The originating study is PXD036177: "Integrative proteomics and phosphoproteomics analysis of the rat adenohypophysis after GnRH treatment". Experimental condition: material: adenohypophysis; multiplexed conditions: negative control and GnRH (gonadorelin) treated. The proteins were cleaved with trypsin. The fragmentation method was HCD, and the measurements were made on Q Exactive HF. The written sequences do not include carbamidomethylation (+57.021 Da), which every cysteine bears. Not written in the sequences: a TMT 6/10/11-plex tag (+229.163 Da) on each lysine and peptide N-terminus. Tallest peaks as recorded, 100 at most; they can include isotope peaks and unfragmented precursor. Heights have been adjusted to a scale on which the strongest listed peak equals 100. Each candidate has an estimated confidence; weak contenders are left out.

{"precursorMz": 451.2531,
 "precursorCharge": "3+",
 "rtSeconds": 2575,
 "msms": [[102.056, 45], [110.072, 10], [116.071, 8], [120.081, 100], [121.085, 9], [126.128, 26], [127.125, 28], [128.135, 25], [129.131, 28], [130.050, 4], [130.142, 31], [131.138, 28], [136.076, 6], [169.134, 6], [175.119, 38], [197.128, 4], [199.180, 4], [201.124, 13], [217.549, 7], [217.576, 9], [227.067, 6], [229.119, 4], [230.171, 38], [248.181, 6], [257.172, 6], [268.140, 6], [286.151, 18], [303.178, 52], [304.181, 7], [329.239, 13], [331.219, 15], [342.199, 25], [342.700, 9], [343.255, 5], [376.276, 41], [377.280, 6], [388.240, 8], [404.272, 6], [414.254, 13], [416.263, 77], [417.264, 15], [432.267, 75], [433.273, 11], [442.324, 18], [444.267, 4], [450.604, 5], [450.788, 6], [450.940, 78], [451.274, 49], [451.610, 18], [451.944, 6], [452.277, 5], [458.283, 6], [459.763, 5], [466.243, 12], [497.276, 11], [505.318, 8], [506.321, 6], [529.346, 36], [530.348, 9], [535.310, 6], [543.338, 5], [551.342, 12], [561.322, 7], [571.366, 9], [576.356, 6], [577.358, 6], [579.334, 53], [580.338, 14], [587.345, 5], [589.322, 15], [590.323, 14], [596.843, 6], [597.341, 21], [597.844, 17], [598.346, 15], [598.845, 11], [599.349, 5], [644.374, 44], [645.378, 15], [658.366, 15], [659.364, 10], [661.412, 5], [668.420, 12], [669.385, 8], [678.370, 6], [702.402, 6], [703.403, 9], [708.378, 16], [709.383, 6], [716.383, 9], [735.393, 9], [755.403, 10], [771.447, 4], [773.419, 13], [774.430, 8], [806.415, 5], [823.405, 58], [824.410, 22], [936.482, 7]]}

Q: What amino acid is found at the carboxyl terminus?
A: R = arginine.

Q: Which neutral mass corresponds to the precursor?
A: The expression (m/z − 1.00728) × 3 evaluates to 1350.737 Da.

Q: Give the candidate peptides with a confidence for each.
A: TTFEDLIQR
How sure: 99%

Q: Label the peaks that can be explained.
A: Imm-F at 120.081, y3 at 416.263, b2 at 432.267, b5 at 823.405, b3 at 579.334, y2 at 303.178, Imm-E at 102.056, y5 at 644.374, intact tag at 230.171, y1 at 175.119, y4 at 529.346, reporter at 130.142, reporter at 129.131, reporter at 127.125, reporter at 131.138, reporter at 126.128, reporter at 128.135, b5+i at 824.410, y2-NH3 at 286.151, b4 at 708.378, y5+i at 645.378, b1 at 331.219, y3+i at 417.264, b3+i at 580.338, y6 at 773.419, b2-H2O at 414.254, internal DL-CO at 201.124, a3 at 551.342, b2+i at 433.273, y6-H2O at 755.403, y4+i at 530.348, Imm-F+i at 121.085, y6+i at 774.430, b3-H2O at 561.322, b6 at 936.482, y2+i at 304.181, a2 at 404.272, b4+i at 709.383, internal DL at 229.119

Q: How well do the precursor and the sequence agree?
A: That is an error of +2.1 ppm, since the calculated m/z is 451.2521.

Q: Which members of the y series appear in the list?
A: y1, y2, y3, y4, y5 and y6.

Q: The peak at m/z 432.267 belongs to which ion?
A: The peak at m/z 432.267 comes from b2, that is, the first 2 residues (TT), charge 1+.